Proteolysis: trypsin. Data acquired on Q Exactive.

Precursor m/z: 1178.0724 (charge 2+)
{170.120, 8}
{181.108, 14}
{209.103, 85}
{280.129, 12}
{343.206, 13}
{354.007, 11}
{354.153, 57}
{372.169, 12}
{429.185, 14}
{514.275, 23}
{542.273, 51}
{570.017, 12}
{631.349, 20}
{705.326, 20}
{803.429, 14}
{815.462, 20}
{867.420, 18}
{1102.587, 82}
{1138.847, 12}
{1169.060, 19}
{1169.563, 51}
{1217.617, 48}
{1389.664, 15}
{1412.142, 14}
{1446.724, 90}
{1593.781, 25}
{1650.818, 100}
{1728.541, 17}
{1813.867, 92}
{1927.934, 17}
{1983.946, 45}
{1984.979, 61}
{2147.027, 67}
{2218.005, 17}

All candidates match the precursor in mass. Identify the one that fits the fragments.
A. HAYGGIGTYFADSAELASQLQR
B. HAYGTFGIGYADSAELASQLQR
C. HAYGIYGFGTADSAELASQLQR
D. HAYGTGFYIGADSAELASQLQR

Choice C (HAYGIYGFGTADSAELASQLQR). Matched b and y ion counts: 9 for A, 9 for B, 15 for C and 9 for D.

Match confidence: very strong, 99%
Labelled peaks: a2 = 181.11 | b2 = 209.10 | b3-H2O = 354.15 | b3 = 372.17 | b4 = 429.19 | a5 = 514.28 | b5 = 542.27 | y5 = 631.35 | b6 = 705.33 | y7 = 815.46 | y10 = 1102.59 | p-H2O++ = 1169.06 | p-NH3++ = 1169.56 | y11 = 1217.62 | y14 = 1446.72 | y15 = 1593.78 | y16 = 1650.82 | y17 = 1813.87 | y19 = 1983.95 | y20 = 2147.03